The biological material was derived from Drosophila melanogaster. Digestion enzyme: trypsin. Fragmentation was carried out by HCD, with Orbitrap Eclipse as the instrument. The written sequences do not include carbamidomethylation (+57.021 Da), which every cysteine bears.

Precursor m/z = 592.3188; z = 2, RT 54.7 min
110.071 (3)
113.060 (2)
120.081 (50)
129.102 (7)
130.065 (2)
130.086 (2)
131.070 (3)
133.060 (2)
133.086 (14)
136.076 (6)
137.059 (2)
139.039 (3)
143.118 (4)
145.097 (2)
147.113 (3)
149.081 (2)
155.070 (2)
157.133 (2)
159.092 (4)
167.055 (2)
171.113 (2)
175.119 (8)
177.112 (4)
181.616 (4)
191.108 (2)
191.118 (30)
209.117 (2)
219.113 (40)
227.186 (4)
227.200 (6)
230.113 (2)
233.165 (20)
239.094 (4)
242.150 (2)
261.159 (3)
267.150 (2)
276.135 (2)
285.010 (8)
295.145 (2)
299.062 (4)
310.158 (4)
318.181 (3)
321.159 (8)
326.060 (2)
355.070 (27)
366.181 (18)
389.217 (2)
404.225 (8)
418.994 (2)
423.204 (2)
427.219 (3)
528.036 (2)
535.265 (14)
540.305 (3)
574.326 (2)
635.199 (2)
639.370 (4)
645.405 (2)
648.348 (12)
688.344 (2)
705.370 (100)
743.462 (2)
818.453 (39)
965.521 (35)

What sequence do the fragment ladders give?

In neutral form, the 2+ precursor at m/z 592.3188 has a mass of 1182.623 Da.

y ions read from the C-terminal end; the starting point is water plus a proton (19.018):
y1 175.119: +156.101 = R
y3 404.225: +229.106 = possibly Q + T
y4 535.265: +131.040 = M
y5 648.348: +113.083 = L/I
y6 705.370: +57.022 = G
y7 818.453: +113.083 = L/I
y8 965.521: +147.068 = F
From the last y ion to the intact peptide (MH+): 218.11 = possibly A + F

With a proton (1.007) as the starting point, the b ladder from the N-terminus reads:
b2 219.113: +218.106 = possibly A + F
b3 366.181: +147.068 = F

Reading, N- to C-terminus: (218.106 Da)FLGLM(229.106 Da)R (unresolved stretches are given as masses). Each L may be isoleucine.

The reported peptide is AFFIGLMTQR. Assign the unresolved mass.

The gap of 218.106 is AF, calculated 218.106.
The gap of 229.106 is TQ, calculated 229.106.
Its calculated mass is 1182.622 Da, and the precursor gives 1182.623.

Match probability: 99%
Peaks accounted for: y6 705.37, imm. F 120.08, b2 219.11, y7 818.45, y8 965.52, a2 191.12, FI-28 internal 233.17, b3 366.18, y4 535.27, y5 648.35, y1 175.12, y3 404.23, IG-28 internal 143.12, FI internal 261.16, FIG internal 318.18, y6-17 688.34, IG internal 171.11, FF internal 295.15, TQ internal 230.11, FF-28 internal 267.15